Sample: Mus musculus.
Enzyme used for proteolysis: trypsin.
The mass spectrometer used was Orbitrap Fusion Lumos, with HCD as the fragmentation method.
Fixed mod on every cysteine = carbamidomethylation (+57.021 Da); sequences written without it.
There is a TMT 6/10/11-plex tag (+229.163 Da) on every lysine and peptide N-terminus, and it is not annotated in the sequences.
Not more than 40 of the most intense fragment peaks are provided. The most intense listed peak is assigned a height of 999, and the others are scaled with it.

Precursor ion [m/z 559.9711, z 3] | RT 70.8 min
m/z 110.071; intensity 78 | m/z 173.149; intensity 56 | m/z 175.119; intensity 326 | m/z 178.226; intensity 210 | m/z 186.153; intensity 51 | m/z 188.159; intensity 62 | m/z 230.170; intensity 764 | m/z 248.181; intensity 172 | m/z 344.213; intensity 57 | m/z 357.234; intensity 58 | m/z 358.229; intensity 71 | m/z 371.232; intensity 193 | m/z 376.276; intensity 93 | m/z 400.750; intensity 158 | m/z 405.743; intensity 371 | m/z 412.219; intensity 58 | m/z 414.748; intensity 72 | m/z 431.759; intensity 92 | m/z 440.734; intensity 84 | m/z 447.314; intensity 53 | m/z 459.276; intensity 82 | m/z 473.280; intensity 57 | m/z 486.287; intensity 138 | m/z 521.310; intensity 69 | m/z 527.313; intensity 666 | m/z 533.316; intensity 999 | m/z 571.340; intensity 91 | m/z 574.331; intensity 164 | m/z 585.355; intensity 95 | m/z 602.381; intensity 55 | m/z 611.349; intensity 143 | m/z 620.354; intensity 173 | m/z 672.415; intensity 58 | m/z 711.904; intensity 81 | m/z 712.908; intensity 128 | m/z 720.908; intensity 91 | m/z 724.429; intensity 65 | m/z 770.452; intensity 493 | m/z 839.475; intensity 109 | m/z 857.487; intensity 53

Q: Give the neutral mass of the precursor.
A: 1676.891 Da, found by subtracting 1.00728 from the m/z and multiplying the difference by 3.

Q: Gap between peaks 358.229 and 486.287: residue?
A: gap=128.058; residue=glutamine (Q); residue mass=128.059

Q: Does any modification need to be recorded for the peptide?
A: Modified: yes (phosphorylation on S5).

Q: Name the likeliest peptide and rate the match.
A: QQVRS[Phospho]PVTNIAR
How sure: almost certain, 99%

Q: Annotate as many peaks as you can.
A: 175.119 (y1) | 473.280 (y4) | 574.331 (y5) | 770.452 (y7) | 358.229 (b1) | 486.287 (b2) | 585.355 (b3) | 371.232 (b4(2+)) | 839.475 (y8-98) | 724.429 (b4-17) | 405.743 (b5-98(2+)) | 611.349 (b9-98(2+)) | 527.313 (parent-98(3+)) | 412.219 (PVTN internal) | 230.170 (cleaved tag)

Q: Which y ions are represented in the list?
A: y1, y4, y5 and y7.